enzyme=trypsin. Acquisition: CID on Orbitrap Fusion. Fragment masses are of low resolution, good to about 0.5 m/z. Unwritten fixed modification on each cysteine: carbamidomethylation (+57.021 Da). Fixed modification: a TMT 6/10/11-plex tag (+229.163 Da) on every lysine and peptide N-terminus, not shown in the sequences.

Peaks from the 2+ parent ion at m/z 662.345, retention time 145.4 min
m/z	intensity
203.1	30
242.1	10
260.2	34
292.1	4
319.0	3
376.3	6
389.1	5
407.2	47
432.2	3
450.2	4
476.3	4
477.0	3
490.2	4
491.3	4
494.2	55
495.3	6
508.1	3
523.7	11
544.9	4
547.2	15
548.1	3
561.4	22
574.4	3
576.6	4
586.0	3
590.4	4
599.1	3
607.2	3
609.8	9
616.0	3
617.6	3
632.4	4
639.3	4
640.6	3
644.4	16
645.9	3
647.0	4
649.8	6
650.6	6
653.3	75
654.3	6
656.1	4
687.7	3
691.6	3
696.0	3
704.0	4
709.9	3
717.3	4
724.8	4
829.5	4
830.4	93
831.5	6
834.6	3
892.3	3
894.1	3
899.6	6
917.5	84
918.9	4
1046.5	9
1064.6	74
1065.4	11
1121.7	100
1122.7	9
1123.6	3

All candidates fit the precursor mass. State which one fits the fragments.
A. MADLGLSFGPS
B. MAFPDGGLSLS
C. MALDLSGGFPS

It's A: MADLGLSFGPS.

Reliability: 99%
Marked peaks:
| m/z | ion |
|---|---|
| 203.1 | y2 |
| 242.1 | y3-H2O |
| 260.2 | y3 |
| 389.1 | y4-H2O |
| 407.2 | y4 |
| 432.2 | b2 |
| 476.3 | y5-H2O |
| 494.2 | y5 |
| 495.3 | y5 M+1 |
| 547.2 | b3 |
| 548.1 | b3 M+1 |
| 607.2 | y6 |
| 632.4 | a4 |
| 653.3 | p-H2O^2+ |
| 717.3 | b5 |
| 830.4 | b6 |
| 831.5 | b6 M+1 |
| 899.6 | b7-H2O |
| 917.5 | b7 |
| 1046.5 | b8-H2O |
| 1064.6 | b8 |
| 1121.7 | b9 |
| 1122.7 | b9 M+1 |